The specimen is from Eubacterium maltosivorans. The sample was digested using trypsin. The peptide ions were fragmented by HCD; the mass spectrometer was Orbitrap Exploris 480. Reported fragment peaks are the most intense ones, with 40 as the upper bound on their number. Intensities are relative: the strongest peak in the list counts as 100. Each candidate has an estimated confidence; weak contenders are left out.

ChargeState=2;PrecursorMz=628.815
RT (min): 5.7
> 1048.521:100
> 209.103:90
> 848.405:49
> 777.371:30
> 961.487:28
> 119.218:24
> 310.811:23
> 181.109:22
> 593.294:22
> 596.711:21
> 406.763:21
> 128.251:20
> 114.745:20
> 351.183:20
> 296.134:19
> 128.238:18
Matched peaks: 777.371 -> y7; 848.405 -> y8 +A; 961.487 -> y9 +L; 1048.521 -> y10 +S; 593.294 -> y11++ +H; 209.103 -> b2 +AH; 296.134 -> b3 +S; 181.109 -> a2
Possible peptides:
1. AHSLASNNDSLK [fairly high]
Mods: none | Molecular formula: C51H85N17O20 | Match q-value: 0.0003 | Source protein: Phosphoenolpyruvate carboxykinase (CPZ25_016515, A0A4V1GMD0) | Protein positions: 136-147 | Neutral mass: 1255.615 Da | Order not fixed by the main ion series: S6-K12